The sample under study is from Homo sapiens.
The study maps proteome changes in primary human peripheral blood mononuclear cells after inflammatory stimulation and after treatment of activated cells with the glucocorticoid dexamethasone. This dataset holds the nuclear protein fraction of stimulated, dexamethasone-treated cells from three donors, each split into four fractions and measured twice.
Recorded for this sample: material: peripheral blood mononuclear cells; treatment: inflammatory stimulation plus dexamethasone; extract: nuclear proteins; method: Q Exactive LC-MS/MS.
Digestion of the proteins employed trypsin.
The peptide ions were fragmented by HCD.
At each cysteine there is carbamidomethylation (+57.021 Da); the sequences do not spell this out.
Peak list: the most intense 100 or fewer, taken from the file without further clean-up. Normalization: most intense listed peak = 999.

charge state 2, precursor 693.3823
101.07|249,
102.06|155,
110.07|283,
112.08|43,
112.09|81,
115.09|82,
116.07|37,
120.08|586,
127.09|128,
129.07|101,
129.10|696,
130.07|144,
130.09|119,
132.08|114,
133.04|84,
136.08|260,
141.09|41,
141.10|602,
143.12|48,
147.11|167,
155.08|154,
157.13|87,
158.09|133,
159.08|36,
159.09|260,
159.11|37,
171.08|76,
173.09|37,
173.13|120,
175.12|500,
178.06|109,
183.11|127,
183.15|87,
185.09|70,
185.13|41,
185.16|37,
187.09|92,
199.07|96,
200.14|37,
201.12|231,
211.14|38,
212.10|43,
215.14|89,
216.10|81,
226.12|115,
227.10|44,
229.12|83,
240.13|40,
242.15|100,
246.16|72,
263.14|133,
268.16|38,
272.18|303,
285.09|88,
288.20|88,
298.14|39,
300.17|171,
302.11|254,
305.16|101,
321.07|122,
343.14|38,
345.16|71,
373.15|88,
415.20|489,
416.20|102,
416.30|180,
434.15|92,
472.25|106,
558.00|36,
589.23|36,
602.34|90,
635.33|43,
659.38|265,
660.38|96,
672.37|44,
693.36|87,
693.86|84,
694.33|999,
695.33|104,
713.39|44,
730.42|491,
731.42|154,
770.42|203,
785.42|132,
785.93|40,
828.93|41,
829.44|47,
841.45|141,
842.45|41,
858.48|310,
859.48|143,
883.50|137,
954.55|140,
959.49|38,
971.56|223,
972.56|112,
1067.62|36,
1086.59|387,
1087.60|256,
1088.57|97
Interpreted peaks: 101.07: imm(Q); 112.09: imm(R-NH3); 129.10: y1-H2O; 130.09: y1-NH3; 147.11: y1; 159.09: imm(W); 272.18: a2; 300.17: b2; 415.20: b3; 416.20: b3 13C; 416.30: y3; 659.38: y6; 660.38: y6 13C; 713.39: y7-NH3; 730.42: y7; 731.42: y7 13C; 841.45: y8-NH3; 842.45: y8-NH3 13C; 858.48: y8; 859.48: y8 13C; 971.56: y9; 972.56: y9 13C; 1086.59: y10; 1087.60: y10 13C
Top candidate: IWDLQAGADRLK, firm, 99%
Modified residues: none; Precursor error: +2.7 ppm; Source protein: Coronin-7 (CORO7, P57737); Position in protein: 621-632; Organism: Homo sapiens; Order taken from the database: I1-W2, G7-D9, R10-L11